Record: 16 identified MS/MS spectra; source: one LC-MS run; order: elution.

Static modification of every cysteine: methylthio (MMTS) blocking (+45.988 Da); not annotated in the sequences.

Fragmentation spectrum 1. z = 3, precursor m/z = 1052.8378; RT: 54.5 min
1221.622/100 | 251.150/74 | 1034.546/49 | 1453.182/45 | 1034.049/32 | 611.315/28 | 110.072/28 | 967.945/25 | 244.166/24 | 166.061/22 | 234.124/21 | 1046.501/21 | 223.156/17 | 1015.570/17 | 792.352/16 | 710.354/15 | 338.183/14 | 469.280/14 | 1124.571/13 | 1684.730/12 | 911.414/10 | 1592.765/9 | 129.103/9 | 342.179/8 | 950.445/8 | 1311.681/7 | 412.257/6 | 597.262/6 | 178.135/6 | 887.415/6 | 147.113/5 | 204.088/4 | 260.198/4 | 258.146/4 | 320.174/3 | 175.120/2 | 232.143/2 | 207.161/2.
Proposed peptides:
1. LHSDSGISVDSQSLHDQQPPNQSTQGPAPK as its M+1 isotope | 90%
Monoisotopic mass: 3154.4915 Da
Bonds covered: 11 of 29
Protein's organism: Gallus gallus
Assignments: [(110.072, "Imm-H"), (129.103, "y1-H2O"), (147.113, "y1"), (223.156, "a2"), (244.166, "y2"), (251.150, "b2"), (258.146, "internal SGI"), (320.174, "b3-H2O"), (338.183, "b3"), (412.257, "y4"), (469.280, "y5"), (597.262, "b6"), (611.315, "y12²⁺"), (710.354, "b7"), (967.945, "b18²⁺"), (1046.501, "parent-H2O³⁺"), (1124.571, "y11"), (1221.622, "y12"), (1453.182, "y28²⁺"), (1592.765, "y15")]

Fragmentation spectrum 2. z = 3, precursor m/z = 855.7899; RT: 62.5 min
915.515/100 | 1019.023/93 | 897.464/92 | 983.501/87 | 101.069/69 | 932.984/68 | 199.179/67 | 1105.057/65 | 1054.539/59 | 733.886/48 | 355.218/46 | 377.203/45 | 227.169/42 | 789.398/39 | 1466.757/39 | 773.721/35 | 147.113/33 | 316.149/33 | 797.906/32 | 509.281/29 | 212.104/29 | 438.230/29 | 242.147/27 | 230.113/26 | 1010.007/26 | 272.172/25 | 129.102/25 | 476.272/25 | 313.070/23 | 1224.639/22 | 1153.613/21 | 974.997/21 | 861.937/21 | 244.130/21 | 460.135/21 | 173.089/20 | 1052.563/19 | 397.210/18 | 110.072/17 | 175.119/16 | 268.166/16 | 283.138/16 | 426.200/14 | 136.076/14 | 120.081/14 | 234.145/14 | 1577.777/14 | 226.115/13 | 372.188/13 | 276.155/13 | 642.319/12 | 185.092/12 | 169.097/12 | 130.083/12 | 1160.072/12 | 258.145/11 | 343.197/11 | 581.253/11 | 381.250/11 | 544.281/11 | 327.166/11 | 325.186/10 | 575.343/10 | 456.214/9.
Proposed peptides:
1. LLQTAATAAQQGGQATHPTAAVVTEK as its M+2 isotope | 99%
Monoisotopic mass: 2562.3402 Da
Bonds covered: 18 of 25
Protein's organism: Gallus gallus
Assignments: [(110.072, "Imm-H"), (129.102, "y1-H2O"), (147.113, "y1"), (199.179, "a2"), (212.104, "internal QT-H2O"), (230.113, "internal QT"), (244.130, "internal TAA"), (258.145, "y2-H2O"), (276.155, "y2"), (325.186, "internal LQT-H2O"), (343.197, "internal LQT"), (372.188, "internal QTAA"), (377.203, "y3"), (476.272, "y4"), (575.343, "y5"), (733.886, "y15²⁺"), (789.398, "y16-NH3²⁺"), (797.906, "y16²⁺"), (861.937, "y17²⁺"), (897.464, "y18²⁺"), (915.515, "y9"), (932.984, "y19²⁺"), (974.997, "y20-NH3²⁺"), (983.501, "y20²⁺"), (1010.007, "y21-H2O²⁺"), (1019.023, "y21²⁺"), (1052.563, "y10"), (1054.539, "y22²⁺"), (1105.057, "y23²⁺"), (1153.613, "y11"), (1160.072, "y24-H2O²⁺"), (1224.639, "y12"), (1466.757, "y15"), (1577.777, "y16-NH3")]

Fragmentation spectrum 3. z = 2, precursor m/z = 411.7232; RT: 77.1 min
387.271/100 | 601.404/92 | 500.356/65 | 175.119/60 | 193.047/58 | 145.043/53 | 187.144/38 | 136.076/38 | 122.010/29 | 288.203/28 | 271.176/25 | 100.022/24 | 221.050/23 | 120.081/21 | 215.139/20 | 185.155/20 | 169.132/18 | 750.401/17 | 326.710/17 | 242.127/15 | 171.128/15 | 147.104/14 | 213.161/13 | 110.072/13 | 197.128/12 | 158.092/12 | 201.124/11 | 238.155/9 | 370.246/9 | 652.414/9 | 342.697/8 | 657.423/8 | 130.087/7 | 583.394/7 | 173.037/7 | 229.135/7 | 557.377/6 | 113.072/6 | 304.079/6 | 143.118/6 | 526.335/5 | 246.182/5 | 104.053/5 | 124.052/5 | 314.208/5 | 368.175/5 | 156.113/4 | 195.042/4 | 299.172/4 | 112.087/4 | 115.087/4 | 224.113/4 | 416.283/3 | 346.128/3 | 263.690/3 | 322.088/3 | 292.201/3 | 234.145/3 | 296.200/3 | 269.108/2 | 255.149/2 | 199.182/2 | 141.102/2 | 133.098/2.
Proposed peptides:
1. ACTIVLR as its M+1 isotope | 99%
Monoisotopic mass: 820.4299 Da
Bonds covered: 6 of 6
Assignments: [(112.087, "Imm-R-NH3"), (158.092, "y1-NH3"), (175.119, "y1"), (187.144, "internal TI-CO"), (193.047, "a2"), (197.128, "internal TI-H2O"), (213.161, "internal IV"), (215.139, "internal TI"), (271.176, "y2-NH3"), (288.203, "y2"), (292.201, "y5-H2O²⁺"), (304.079, "b3-H2O"), (314.208, "internal TIV"), (322.088, "b3"), (370.246, "y3-NH3"), (387.271, "y3"), (500.356, "y4"), (583.394, "y5-H2O"), (601.404, "y5"), (750.401, "y6")]

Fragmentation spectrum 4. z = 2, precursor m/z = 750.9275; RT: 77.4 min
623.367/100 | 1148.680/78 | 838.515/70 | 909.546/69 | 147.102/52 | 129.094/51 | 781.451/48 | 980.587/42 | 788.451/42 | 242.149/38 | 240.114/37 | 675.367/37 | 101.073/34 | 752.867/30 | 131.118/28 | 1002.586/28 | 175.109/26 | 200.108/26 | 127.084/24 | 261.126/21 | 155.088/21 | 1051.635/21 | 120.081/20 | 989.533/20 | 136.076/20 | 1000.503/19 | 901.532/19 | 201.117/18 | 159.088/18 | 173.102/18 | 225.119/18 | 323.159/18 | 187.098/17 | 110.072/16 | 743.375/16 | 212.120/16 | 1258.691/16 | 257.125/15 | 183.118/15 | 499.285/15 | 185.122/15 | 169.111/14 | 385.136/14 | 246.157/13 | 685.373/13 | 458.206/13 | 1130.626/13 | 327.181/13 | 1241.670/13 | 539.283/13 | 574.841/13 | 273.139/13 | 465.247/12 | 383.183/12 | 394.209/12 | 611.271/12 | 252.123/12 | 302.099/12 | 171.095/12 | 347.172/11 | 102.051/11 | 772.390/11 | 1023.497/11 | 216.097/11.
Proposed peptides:
1. LQQQTILSAQELK as its M+1 isotope | 99%
Monoisotopic mass: 1498.8355 Da
Bonds covered: 6 of 12
Protein's organism: Gallus gallus
Assignments: [(225.119, "b2-NH3"), (242.149, "b2"), (499.285, "y4-H2O"), (675.367, "y6"), (685.373, "y12-NH3²⁺"), (788.451, "y7"), (901.532, "y8"), (1002.586, "y9"), (1130.626, "y10"), (1241.670, "y11-NH3"), (1258.691, "y11")]

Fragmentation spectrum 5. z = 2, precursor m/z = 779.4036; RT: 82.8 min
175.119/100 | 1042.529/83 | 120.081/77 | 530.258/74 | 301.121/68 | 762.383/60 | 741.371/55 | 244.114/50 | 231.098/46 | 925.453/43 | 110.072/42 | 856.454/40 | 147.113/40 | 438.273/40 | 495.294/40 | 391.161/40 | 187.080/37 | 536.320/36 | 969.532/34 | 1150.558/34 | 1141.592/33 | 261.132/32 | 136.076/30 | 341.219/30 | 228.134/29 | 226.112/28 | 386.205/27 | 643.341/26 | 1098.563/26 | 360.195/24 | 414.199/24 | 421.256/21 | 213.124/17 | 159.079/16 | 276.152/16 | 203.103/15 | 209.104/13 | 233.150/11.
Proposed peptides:
1. TEVQELNVIPEER as its M+2 isotope | 99%
Monoisotopic mass: 1554.7890 Da
Bonds covered: 6 of 12
Protein's organism: Gallus gallus
Assignments: [(175.119, "y1"), (203.103, "a2"), (231.098, "b2"), (530.258, "y4"), (643.341, "y5"), (856.454, "y7"), (969.532, "y8")]

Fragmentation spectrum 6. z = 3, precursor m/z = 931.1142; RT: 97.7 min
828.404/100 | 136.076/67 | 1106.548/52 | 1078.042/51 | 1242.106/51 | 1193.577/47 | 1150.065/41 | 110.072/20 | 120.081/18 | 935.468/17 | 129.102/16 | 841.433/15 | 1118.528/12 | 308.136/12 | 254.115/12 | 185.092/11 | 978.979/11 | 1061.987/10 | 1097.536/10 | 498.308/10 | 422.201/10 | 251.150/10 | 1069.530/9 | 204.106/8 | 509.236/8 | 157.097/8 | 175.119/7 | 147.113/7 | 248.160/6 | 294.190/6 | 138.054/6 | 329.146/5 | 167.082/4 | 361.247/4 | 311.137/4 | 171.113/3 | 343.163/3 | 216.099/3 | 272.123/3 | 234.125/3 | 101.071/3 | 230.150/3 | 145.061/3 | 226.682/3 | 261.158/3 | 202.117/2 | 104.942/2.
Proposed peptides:
1. SGYPSSGPTSSTPAFRPEDELEHLTK as its M+1 isotope | 99%
Monoisotopic mass: 2789.3144 Da
Bonds covered: 13 of 25
Protein's organism: Gallus gallus
Assignments: [(110.072, "Imm-H"), (120.081, "Imm-F"), (129.102, "y1-H2O"), (136.076, "Imm-Y"), (145.061, "b2"), (147.113, "y1"), (157.097, "internal PS-CO"), (167.082, "internal PS-H2O"), (185.092, "internal PS"), (230.150, "y2-H2O"), (248.160, "y2"), (251.150, "internal HL"), (254.115, "internal PSS-H2O"), (272.123, "internal PSS"), (329.146, "internal PSSG"), (343.163, "internal SGPT"), (361.247, "y3"), (498.308, "y4"), (509.236, "internal ELEH"), (828.404, "y23³⁺"), (841.433, "y14²⁺"), (935.468, "y16²⁺"), (978.979, "y17²⁺"), (1069.530, "y19-NH3²⁺"), (1078.042, "y19²⁺"), (1097.536, "y20-H2O²⁺"), (1106.548, "y20²⁺"), (1150.065, "y21²⁺"), (1193.577, "y22²⁺"), (1242.106, "y23²⁺")]

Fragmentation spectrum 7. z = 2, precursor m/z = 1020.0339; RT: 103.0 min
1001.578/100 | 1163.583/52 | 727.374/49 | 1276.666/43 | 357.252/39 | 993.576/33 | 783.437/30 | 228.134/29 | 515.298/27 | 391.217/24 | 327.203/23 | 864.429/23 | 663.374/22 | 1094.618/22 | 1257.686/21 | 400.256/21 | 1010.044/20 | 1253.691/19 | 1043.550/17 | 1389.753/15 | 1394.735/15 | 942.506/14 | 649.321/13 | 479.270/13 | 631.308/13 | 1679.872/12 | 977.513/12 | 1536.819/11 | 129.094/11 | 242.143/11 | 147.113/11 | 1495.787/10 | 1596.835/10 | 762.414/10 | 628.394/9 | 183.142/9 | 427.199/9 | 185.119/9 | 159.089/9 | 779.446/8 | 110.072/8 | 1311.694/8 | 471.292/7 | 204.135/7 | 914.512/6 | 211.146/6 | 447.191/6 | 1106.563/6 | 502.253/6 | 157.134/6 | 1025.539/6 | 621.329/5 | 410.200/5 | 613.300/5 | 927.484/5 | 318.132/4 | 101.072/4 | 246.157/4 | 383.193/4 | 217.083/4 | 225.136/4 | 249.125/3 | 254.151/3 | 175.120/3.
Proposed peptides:
1. ALSETFIIGELHPDDRPK as its M+1 isotope | 99%
Monoisotopic mass: 2037.0531 Da
Bonds covered: 11 of 17
Protein's organism: Gallus gallus
Assignments: [(110.072, "Imm-H"), (147.113, "y1"), (157.134, "a2"), (254.151, "b3-H2O"), (318.132, "internal SET"), (383.193, "b4-H2O"), (502.253, "b5"), (515.298, "y4"), (613.300, "y5-NH3"), (621.329, "a6"), (631.308, "b6-H2O"), (649.321, "b6"), (727.374, "y6"), (762.414, "b7"), (864.429, "y7"), (914.512, "b9-H2O"), (927.484, "y16²⁺"), (977.513, "y8"), (1043.550, "b10-H2O"), (1106.563, "y9"), (1163.583, "y10"), (1276.666, "y11"), (1311.694, "b12"), (1389.753, "y12"), (1536.819, "y13")]

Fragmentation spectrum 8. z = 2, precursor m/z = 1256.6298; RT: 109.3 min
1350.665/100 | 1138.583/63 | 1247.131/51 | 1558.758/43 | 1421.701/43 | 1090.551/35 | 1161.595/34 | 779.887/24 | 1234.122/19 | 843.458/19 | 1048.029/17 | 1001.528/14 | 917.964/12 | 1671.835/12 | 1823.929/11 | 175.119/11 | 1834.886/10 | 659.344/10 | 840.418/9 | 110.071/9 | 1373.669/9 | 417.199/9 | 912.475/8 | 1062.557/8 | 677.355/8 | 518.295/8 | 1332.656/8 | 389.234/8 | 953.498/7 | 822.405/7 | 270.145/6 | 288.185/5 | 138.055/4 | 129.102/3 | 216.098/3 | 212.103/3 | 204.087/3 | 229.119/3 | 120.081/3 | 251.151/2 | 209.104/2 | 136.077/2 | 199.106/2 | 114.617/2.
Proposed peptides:
1. TSVELFYLHAPDHGTPVEETLR as its M+1 isotope | 99%
Monoisotopic mass: 2510.2442 Da
Bonds covered: 11 of 21
Protein's organism: Gallus gallus
Assignments: [(110.071, "Imm-H"), (120.081, "Imm-F"), (136.077, "Imm-Y"), (175.119, "y1"), (199.106, "internal TP"), (209.104, "internal HA"), (229.119, "internal VE"), (251.151, "internal LH"), (270.145, "b3-H2O"), (417.199, "b4"), (518.295, "y4"), (659.344, "b6-H2O"), (677.355, "b6"), (779.887, "y14²⁺"), (822.405, "b7-H2O"), (840.418, "b7"), (843.458, "y7"), (917.964, "y16²⁺"), (953.498, "b8"), (1001.528, "y9"), (1048.029, "y18²⁺"), (1062.557, "a9"), (1090.551, "b9"), (1138.583, "y10"), (1161.595, "b10"), (1247.131, "parent-H2O²⁺"), (1332.656, "y12-H2O"), (1350.665, "y12"), (1373.669, "b12"), (1421.701, "y13"), (1558.758, "y14"), (1671.835, "y15"), (1834.886, "y16")]

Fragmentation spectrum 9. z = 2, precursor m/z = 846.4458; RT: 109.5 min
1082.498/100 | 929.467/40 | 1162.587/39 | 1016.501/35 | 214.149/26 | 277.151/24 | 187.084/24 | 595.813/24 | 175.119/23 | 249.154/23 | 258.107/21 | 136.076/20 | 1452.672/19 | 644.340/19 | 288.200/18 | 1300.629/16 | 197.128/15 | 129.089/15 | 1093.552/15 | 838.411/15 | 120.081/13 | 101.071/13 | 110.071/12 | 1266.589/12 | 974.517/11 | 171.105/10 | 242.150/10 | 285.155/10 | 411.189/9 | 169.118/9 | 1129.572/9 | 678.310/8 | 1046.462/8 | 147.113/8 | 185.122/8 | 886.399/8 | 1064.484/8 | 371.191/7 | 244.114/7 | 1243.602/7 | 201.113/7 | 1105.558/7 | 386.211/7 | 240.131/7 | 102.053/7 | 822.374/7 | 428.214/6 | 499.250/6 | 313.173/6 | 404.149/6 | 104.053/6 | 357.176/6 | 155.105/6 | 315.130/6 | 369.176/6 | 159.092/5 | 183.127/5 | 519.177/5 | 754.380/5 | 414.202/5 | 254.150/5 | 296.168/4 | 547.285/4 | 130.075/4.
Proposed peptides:
1. LYIGNLSPAATADDLR as its M+2 isotope | 90%
Monoisotopic mass: 1688.8733 Da
Bonds covered: 8 of 15
Protein's organism: Gallus gallus
Assignments: [(136.076, "Imm-Y"), (175.119, "y1"), (240.131, "internal PAA"), (249.154, "a2"), (277.151, "b2"), (285.155, "internal IGN"), (288.200, "y2"), (386.211, "y3-NH3"), (929.467, "y9"), (1016.501, "y10"), (1129.572, "y11"), (1243.602, "y12"), (1300.629, "y13")]

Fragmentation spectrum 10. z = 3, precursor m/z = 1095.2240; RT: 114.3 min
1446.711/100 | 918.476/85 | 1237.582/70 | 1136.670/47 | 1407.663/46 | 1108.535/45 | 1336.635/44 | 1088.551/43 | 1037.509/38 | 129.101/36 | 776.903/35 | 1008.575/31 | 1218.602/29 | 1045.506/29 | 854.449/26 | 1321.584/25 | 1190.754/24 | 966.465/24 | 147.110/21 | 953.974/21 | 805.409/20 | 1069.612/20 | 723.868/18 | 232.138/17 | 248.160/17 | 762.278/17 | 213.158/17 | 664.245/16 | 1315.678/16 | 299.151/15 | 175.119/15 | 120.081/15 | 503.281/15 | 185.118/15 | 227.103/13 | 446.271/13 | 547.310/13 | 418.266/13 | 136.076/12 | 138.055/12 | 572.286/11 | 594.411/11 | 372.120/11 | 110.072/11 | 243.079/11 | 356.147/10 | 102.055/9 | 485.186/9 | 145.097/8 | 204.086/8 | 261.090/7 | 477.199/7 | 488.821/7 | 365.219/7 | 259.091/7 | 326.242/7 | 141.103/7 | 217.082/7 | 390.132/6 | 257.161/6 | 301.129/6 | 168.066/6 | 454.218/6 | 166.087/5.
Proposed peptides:
1. DKDGRPLLIKPEEESQPMSENDLLEGLTK as its M+2 isotope | 90%
Monoisotopic mass: 3280.6497 Da
Bonds covered: 10 of 28
Assignments: [(102.055, "Imm-E"), (129.101, "y1-H2O"), (147.110, "y1"), (227.103, "b2-NH3"), (248.160, "y2"), (356.147, "internal PEE"), (418.266, "y4"), (485.186, "internal PEEE"), (547.310, "y5"), (572.286, "b5"), (723.868, "y13²⁺"), (854.449, "b15²⁺"), (918.476, "b16²⁺"), (1008.575, "b9"), (1088.551, "parent-H2O³⁺"), (1136.670, "b10"), (1218.602, "y11"), (1446.711, "y13")]

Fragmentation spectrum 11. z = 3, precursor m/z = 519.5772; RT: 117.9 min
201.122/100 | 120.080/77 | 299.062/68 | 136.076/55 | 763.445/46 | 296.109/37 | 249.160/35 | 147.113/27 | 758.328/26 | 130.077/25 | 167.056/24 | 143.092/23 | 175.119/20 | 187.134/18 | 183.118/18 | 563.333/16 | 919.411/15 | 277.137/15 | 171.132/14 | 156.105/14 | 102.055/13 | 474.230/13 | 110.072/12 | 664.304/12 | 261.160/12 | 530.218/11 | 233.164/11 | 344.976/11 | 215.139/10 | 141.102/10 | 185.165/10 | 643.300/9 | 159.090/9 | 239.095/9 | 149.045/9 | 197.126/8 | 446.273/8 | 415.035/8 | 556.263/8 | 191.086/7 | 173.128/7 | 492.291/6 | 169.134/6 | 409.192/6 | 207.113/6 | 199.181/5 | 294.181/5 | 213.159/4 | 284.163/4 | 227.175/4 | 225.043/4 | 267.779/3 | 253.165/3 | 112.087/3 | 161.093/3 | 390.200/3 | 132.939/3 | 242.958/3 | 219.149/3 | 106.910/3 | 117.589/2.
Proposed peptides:
1. DIEREDIEFICK as its M+1 isotope | 99%
Monoisotopic mass: 1554.7058 Da
Bonds covered: 7 of 11
Assignments: [(102.055, "Imm-E"), (112.087, "Imm-R-NH3"), (120.080, "Imm-F"), (147.113, "y1"), (201.122, "a2"), (296.109, "y2"), (390.200, "internal IEF"), (409.192, "y3"), (530.218, "internal ERED"), (556.263, "y4"), (643.300, "b5"), (664.304, "y10²⁺"), (758.328, "b6")]

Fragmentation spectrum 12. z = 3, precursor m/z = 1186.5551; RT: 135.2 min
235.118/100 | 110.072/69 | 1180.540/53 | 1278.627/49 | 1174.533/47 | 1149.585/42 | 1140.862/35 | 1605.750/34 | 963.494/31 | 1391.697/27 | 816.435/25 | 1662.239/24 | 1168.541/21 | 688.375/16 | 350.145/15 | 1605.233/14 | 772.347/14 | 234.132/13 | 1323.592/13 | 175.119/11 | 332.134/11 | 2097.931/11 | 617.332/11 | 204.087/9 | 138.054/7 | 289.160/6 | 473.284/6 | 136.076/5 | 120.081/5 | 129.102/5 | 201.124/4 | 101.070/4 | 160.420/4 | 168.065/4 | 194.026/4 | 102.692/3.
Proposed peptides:
1. HPN[Deamidated]GSQETIMLNHTFNESQIEWFQAGSALNR | 85%
2. anything else | 15%
Monoisotopic mass: 3556.6430 Da
Precursor mass error: +0.1 ppm
Bonds covered: 15 of 30
Protein's organism: Gallus gallus
Assignments: [(101.070, "Imm-Q"), (110.072, "Imm-H"), (120.081, "Imm-F"), (175.119, "y1"), (204.087, "b4²⁺"), (235.118, "b2"), (289.160, "y2"), (332.134, "b3-H2O"), (350.145, "b3"), (473.284, "y4"), (617.332, "y6"), (688.375, "y7"), (772.347, "b14-H2O²⁺"), (816.435, "y8"), (963.494, "y9"), (1140.862, "y30³⁺"), (1149.585, "y10"), (1180.540, "parent-H2O³⁺"), (1278.627, "y11"), (1323.592, "b12"), (1391.697, "y12")]

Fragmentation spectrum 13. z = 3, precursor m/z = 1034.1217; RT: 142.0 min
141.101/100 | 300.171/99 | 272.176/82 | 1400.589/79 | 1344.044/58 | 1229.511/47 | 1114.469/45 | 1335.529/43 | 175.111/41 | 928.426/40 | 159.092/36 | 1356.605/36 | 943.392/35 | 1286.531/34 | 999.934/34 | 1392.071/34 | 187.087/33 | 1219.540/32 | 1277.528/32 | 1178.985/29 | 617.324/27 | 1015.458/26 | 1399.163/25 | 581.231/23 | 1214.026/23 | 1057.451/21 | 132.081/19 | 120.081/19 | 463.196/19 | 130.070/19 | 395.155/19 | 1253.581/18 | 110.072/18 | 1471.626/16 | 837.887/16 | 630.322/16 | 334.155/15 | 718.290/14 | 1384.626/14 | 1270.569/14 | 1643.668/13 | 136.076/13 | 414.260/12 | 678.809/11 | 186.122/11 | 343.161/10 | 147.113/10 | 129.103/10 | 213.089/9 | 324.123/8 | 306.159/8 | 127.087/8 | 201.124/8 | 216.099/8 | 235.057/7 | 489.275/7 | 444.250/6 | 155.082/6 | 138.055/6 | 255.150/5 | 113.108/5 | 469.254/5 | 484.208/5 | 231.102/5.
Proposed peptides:
1. LWLDNTENDLNQGDDHGFSPLHWACR as its M+1 isotope | 99%
Monoisotopic mass: 3098.3399 Da
Bonds covered: 18 of 25
Protein's organism: Gallus gallus
Assignments: [(110.072, "Imm-H"), (120.081, "Imm-F"), (159.092, "Imm-W"), (216.099, "internal NT"), (272.176, "a2"), (300.171, "b2"), (343.161, "internal LDN"), (395.155, "y3"), (581.231, "y4"), (678.809, "y11²⁺"), (718.290, "y5"), (928.426, "y7"), (943.392, "y16²⁺"), (999.934, "y17²⁺"), (1015.458, "y8"), (1057.451, "y18²⁺"), (1114.469, "y19²⁺"), (1178.985, "y20²⁺"), (1219.540, "y10"), (1229.511, "y21²⁺"), (1277.528, "y22-H2O²⁺"), (1286.531, "y22²⁺"), (1335.529, "y23-NH3²⁺"), (1344.044, "y23²⁺"), (1356.605, "y11"), (1392.071, "y24-NH3²⁺"), (1400.589, "y24²⁺"), (1471.626, "y12"), (1643.668, "y14")]

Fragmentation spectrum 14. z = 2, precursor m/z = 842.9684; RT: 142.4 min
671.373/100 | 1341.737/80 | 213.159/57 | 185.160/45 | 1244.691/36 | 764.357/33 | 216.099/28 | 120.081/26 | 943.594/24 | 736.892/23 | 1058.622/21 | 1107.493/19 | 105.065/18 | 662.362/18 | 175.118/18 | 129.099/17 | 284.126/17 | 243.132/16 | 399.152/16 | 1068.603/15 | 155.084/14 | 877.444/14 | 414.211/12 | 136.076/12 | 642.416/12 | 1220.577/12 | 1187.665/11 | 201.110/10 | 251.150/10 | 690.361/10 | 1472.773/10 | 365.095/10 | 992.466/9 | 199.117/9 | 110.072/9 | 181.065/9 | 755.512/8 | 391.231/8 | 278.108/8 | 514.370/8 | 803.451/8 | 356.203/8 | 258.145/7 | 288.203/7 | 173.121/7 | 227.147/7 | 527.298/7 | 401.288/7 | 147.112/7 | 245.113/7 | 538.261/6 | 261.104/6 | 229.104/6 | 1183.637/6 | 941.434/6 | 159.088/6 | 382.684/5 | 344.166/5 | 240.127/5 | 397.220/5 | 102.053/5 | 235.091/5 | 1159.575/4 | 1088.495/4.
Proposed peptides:
1. LVMPGEDTSLQLLLR | 99%
Monoisotopic mass: 1683.9229 Da
Precursor mass error: -0.4 ppm
Bonds covered: 11 of 14
Protein's organism: Gallus gallus
Assignments: [(175.118, "y1"), (213.159, "b2"), (284.126, "internal PGE"), (288.203, "y2"), (399.152, "internal PGED"), (401.288, "y3"), (514.370, "y4"), (662.362, "y12-H2O²⁺"), (671.373, "y12²⁺"), (736.892, "y13²⁺"), (755.512, "y6"), (943.594, "y8"), (1058.622, "y9"), (1187.665, "y10"), (1244.691, "y11"), (1341.737, "y12"), (1472.773, "y13")]

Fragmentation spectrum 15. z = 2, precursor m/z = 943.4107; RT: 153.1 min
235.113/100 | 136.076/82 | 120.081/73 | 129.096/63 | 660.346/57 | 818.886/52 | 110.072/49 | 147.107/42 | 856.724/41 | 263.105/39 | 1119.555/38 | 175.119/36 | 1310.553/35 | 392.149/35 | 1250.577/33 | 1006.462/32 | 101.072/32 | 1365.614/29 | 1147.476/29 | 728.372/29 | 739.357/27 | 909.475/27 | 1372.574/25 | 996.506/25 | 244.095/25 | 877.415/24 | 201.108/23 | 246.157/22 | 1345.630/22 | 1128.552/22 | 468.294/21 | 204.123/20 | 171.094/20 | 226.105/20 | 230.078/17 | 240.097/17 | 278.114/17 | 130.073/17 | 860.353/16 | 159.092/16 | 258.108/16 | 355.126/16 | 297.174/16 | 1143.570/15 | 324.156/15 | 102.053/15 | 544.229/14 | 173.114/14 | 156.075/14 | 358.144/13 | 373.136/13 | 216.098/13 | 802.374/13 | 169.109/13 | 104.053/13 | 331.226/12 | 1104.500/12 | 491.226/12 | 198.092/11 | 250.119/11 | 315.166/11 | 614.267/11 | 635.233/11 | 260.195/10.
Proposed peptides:
1. DFEQDMLEDMYHAIK as its M+1 isotope | 99%
Monoisotopic mass: 1883.8070 Da
Bonds covered: 9 of 14
Protein's organism: Gallus gallus
Assignments: [(101.072, "Imm-Q"), (104.053, "Imm-M"), (110.072, "Imm-H"), (120.081, "Imm-F"), (136.076, "Imm-Y"), (260.195, "y2"), (263.105, "b2"), (355.126, "internal EQD-H2O"), (373.136, "internal EQD"), (392.149, "b3"), (468.294, "y4"), (635.233, "b5"), (877.415, "y7"), (1006.462, "y8"), (1119.555, "y9"), (1250.577, "y10"), (1365.614, "y11")]

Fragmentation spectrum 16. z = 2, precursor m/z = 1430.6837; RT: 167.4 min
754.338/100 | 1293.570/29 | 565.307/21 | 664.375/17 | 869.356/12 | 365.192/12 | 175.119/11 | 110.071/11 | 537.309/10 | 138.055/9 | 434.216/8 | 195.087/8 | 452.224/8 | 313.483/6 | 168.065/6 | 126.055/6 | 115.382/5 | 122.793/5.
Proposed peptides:
1. HGGLSLVQTTDYIYP[Oxidation]IVDDPYMMGR as its M+3 isotope | 85%
2. anything else | 15%
Monoisotopic mass: 2856.3463 Da
Bonds covered: 8 of 24
Protein's organism: Gallus gallus
Assignments: [(110.071, "Imm-H"), (175.119, "y1"), (195.087, "b2"), (365.192, "b4"), (434.216, "b5-H2O"), (452.224, "b5"), (537.309, "a6"), (565.307, "b6"), (664.375, "b7"), (754.338, "y6"), (869.356, "y7")]

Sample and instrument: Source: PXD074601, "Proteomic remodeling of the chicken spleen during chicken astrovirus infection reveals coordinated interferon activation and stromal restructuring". Source organism: Gallus gallus. Recorded for this sample: strain: specific-pathogen-free White Leghorn; material: spleen; time: 4 days post-infection. enzyme=trypsin. Mass spectrometer used: Q Exactive.